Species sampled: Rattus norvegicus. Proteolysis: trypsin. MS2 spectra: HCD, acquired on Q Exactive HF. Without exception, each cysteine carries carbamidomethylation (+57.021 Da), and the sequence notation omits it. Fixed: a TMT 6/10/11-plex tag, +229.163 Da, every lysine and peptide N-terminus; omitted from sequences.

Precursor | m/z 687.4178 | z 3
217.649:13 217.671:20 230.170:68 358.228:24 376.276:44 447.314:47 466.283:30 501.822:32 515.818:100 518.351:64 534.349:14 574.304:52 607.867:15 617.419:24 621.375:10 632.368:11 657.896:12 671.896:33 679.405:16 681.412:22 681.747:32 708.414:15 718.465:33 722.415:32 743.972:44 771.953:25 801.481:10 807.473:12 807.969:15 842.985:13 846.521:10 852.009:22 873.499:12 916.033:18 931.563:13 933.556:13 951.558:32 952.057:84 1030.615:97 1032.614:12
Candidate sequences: {"QTDKVPSQTVAAK": "99%"}
PTMs: only the fixed ones; Calculated mass: 2059.2246 Da; Intensity explained: 75%; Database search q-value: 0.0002; From protein: DNA topoisomerase 2 (Top2b, A0A8I5Y7L4)
Ion assignments: y1 376.276 | y2 447.314 | y3 518.351 | y4 617.419 | y5 718.465 | y6 846.521 | y7 933.556 | y10^2+ 743.972 | y11^2+ 801.481 | y12^2+ 852.009 | b1 358.228 | b3 574.304 | b4 931.563 | b4^2+ 466.283 | b5^2+ 515.818 | b7^2+ 607.867 | b8^2+ 671.896 | b9^2+ 722.415 | b10^2+ 771.953 | b11^2+ 807.473 | b12^2+ 842.985 | parent-H2O^3+ 681.412 | parent-NH3^3+ 681.747 | parent^2+ 1030.615 | intact tag 230.170 | b11^2+ isotope 807.969